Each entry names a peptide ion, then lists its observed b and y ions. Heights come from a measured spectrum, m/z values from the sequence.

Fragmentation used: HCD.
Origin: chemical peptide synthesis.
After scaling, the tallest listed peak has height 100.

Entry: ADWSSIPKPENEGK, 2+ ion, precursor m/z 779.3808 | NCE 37
• 147.1128|4.00 y_1
• 187.0713|4.00 b_2
• 204.1343|13.00 y_2
• 333.1768|4.00 y_3
• 373.1506|14.00 b_3
• 447.2198|15.00 y_4
• 449.7351|3.00 y_8^2
• 460.1827|5.00 b_4
• 547.2147|3.00 b_5
• 576.2624|4.00 y_5
• 593.3091|1.00 y_11^2
• 673.3151|100.00 y_6
• 801.4101|8.00 y_7
• 898.4629|56.01 y_8
• 1011.5469|4.00 y_9
• 1098.5790|4.00 y_10
• 1185.6110|6.00 y_11

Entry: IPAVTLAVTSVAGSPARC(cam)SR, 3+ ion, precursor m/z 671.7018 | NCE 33
• 175.1190|4.00 y_1
• 211.1441|12.00 b_2
• 282.1812|13.00 b_3
• 381.2496|4.00 b_4
• 482.2973|4.00 b_5
• 530.7695|1.00 y_10^2
• 574.2855|6.00 y_11^2
• 624.8093|22.00 y_12^2
• 674.3435|31.01 y_13^2
• 709.8621|58.01 y_14^2
• 766.4041|40.99 y_15^2
• 816.9279|100.00 y_16^2
• 866.4622|50.00 y_17^2
• 890.4261|1.00 y_8
• 901.9807|56.98 y_18^2
• 950.5071|24.00 y_19^2
• 961.4632|1.00 y_9

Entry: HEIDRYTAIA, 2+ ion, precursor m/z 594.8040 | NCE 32
• 203.1390|9.00 y_2
• 267.1088|50.00 b_2
• 326.1641|4.00 b_5^2
• 380.1928|5.00 b_3
• 407.6957|5.00 b_6^2
• 458.2196|37.99 b_7^2
• 493.7382|100.00 b_8^2
• 550.2802|37.99 b_9^2
• 694.3882|13.00 y_6
• 809.4152|14.00 y_7
• 915.4319|6.00 b_7
• 922.4993|79.98 y_8
• 986.4690|52.00 b_8
• 1051.5419|71.00 y_9

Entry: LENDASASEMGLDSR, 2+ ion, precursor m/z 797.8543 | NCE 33
• 175.1190|25.00 y_1
• 243.1339|46.00 b_2
• 262.1510|83.01 y_2
• 357.1768|9.00 b_3
• 377.1779|15.00 y_3
• 472.2038|15.00 b_4
• 490.2620|4.00 y_4
• 547.2834|36.01 y_5
• 678.3239|39.99 y_6
• 807.3665|21.00 y_7
• 894.3986|74.02 y_8
• 965.4357|64.99 y_9
• 1052.4677|100.00 y_10
• 1123.5048|41.99 y_11
• 1238.5317|24.00 y_12
• 1352.5747|26.00 y_13

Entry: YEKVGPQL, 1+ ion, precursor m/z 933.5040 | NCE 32
• 260.1605|6.00 y_2
• 293.1132|16.00 b_2
• 357.2133|68.02 y_3
• 414.2347|41.99 y_4
• 421.2082|31.01 b_3
• 513.3031|29.00 y_5
• 520.2766|100.00 b_4
• 577.2980|32.01 b_5
• 641.3981|43.99 y_6
• 770.4407|10.00 y_7

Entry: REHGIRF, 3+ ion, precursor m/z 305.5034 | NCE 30
• 166.0863|2.00 y_1
• 212.1086|42.99 b_3^2
• 240.6193|5.00 b_4^2
• 286.1510|100.00 b_2
• 297.1613|4.00 b_5^2
• 315.1795|8.00 y_5^2
• 322.1874|21.00 y_2
• 423.2099|3.00 b_3
• 435.2714|16.00 y_3
• 480.2314|8.00 b_4
• 492.2929|87.01 y_4
• 593.3154|2.00 b_5
• 629.3518|2.00 y_5

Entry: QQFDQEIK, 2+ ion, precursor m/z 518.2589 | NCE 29
• 147.1128|52.98 y_1
• 257.1244|10.00 b_2
• 260.1969|49.00 y_2
• 389.2395|14.00 y_3
• 390.2003|14.00 y_6^2
• 404.1928|2.00 b_3
• 517.2980|36.01 y_4
• 519.2198|3.00 b_4
• 632.3250|64.01 y_5
• 776.3210|2.00 b_6
• 779.3934|100.00 y_6
• 889.4050|2.00 b_7
• 907.4520|6.00 y_7

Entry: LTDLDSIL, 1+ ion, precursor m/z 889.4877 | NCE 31
• 215.1390|27.00 b_2
• 330.1660|100.00 b_3
• 443.2500|20.00 b_4
• 558.2770|27.00 b_5
• 645.3090|25.00 b_6

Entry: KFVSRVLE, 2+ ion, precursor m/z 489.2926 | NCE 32
• 148.0604|4.00 y_1
• 261.1445|2.00 y_2
• 276.1707|4.00 b_2
• 359.2239|2.00 b_6^2
• 375.2391|2.00 b_3
• 415.7660|3.00 b_7^2
• 425.2451|1.00 y_7^2
• 516.3140|2.00 y_4
• 603.3461|25.00 y_5
• 618.3722|2.00 b_5
• 702.4145|83.01 y_6
• 717.4406|1.00 b_6
• 849.4828|100.00 y_7

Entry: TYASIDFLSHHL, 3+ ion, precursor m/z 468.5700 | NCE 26
• 132.1019|89.01 y_1
• 265.1183|31.01 b_2
• 269.1608|16.00 y_2
• 377.2057|9.00 y_6^2
• 491.2613|27.00 y_8^2
• 493.2518|35.01 y_4
• 534.7773|29.00 y_9^2
• 570.2958|100.00 y_10^2
• 606.3358|31.01 y_5
• 651.8275|18.99 y_11^2
• 753.4042|23.00 y_6
• 868.4312|50.00 y_7

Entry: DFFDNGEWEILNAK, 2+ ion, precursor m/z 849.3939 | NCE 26
• 147.1128|15.00 y_1
• 218.1499|28.00 y_2
• 263.1026|100.00 b_2
• 332.1928|60.01 y_3
• 410.1711|21.00 b_3
• 445.2769|71.00 y_4
• 525.1980|10.00 b_4
• 558.3610|43.99 y_5
• 587.2986|5.00 y_10^2
• 639.2409|6.00 b_5
• 687.4036|42.99 y_6
• 696.2624|8.00 b_6
• 718.3463|26.00 y_12^2
• 825.3050|7.00 b_7
• 873.4828|87.01 y_7
• 1002.5255|25.00 y_8
• 1011.3843|5.00 b_8
• 1059.5470|68.99 y_9
• 1140.4269|9.00 b_9
• 1173.5898|52.98 y_10
• 1253.5110|7.00 b_10
• 1288.6168|91.99 y_11
• 1366.5950|4.00 b_11
• 1435.6852|30.00 y_12
• 1551.6750|3.00 b_13